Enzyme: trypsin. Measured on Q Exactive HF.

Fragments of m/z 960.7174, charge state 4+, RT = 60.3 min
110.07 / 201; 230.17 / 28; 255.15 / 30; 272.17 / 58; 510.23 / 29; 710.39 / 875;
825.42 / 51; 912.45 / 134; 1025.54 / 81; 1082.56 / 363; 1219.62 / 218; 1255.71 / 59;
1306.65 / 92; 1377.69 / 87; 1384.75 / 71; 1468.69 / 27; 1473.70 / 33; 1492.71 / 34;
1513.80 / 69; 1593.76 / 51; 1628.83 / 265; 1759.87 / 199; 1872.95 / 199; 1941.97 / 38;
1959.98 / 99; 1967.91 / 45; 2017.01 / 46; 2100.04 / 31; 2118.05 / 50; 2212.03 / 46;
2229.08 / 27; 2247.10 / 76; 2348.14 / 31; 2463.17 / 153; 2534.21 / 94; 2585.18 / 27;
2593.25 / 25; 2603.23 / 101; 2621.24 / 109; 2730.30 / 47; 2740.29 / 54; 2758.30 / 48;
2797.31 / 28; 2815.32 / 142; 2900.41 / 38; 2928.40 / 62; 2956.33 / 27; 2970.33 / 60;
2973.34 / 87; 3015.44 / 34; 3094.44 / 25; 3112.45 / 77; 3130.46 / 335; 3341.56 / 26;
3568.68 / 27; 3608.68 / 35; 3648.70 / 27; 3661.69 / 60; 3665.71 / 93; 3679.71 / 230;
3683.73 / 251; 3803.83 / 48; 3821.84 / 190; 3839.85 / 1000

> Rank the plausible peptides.
[TMTpro]-STSENK[TMTpro]EEDMLSGTETDASHGLSDPNLNPR 99%

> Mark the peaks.
- 3839.85: prec
- 710.39: y_6
- 1082.56: y_10
- 3130.46: b_24
- 1628.83: b_9
- 1219.62: y_11
- 110.07: immonium H
- 1872.95: b_11
- 1759.87: b_10
- 2463.17: b_17
- 2815.32: b_21
- 912.45: y_8
- 2621.24: b_19
- 2603.23: b_19-H2O
- 1959.98: b_12
- 2534.21: b_18
- 3665.71: b_29
- 1306.65: y_12
- 1377.69: y_13
- 1025.54: y_9
- 3112.45: b_24-H2O
- 2247.10: b_15
- 1384.75: b_7
- 1513.80: b_8
- 2928.40: b_22
- 1255.71: b_6
- 272.17: y_2
- 2740.29: b_20-H2O
- 1593.76: y_15
- 825.42: y_7
- 2118.05: b_14
- 2758.30: b_20
- 2730.30: a_20
- 2017.01: b_13
- 2212.03: y_21
- 1967.91: y_19
- 1941.97: b_12-H2O
- 2900.41: a_22
- 1492.71: y_14
- 3015.44: b_23
- 2348.14: b_16
- 2100.04: b_14-H2O
- 255.15: y_2-NH3
- 2797.31: b_21-H2O
- 2229.08: b_15-H2O
- 3648.70: b_29-NH3
- 3568.68: b_28
- 3341.56: b_26
- 2593.25: a_19

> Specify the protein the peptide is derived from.
Leucine rich repeat containing 47 (Lrrc47, F1LT49), residues 528 to 557.

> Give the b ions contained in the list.
b6, b7, b8, b9, b10, b11, b12, b13, b14, b15, b16, b17, b18, b19, b20, b21, b22, b23, b24, b26, b28 and b29.

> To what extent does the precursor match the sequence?
The calculated m/z equals 960.7176; accordingly, the error equals -0.2 ppm.